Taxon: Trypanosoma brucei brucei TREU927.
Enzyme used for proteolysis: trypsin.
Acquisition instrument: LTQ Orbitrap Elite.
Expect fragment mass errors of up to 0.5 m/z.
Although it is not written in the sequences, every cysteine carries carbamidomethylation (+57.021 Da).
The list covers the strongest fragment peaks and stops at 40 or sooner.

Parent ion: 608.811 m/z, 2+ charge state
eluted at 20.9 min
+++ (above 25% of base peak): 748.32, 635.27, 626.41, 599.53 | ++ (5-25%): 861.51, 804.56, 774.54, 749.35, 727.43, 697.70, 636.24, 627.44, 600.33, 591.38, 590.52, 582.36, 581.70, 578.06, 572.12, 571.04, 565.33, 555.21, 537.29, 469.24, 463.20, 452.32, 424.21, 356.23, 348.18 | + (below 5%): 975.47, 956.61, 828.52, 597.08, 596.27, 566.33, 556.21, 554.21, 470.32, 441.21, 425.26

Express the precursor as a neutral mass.
A neutral mass of 1215.607 Da follows from (m/z − 1.00728) × 2.

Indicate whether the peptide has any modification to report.
None.

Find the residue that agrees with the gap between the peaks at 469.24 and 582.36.
gap=113.12; residue=leucine or isoleucine (L/I); residue mass=113.08

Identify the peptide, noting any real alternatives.
LGANLIGDDGGSK, high

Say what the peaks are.
y4 at 348.18, b4 at 356.23, a5 at 441.21, b5-NH3 at 452.32, y5 at 463.20, b5 at 469.24, b5+i at 470.32, b6-NH3 at 565.33, b6-NH3+i at 566.33, b6 at 582.36, precursor-H2O^2 at 599.53, y7 at 635.27, y7+i at 636.24, y8 at 748.32, y8+i at 749.35, y9 at 861.51, y10 at 975.47

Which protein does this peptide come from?
EngB-type G domain-containing protein (Tb11.01.8760, Q380Y8), residues 339 to 351.

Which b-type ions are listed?
b4, b5 and b6.

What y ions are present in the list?
y4, y5, y7, y8, y9 and y10.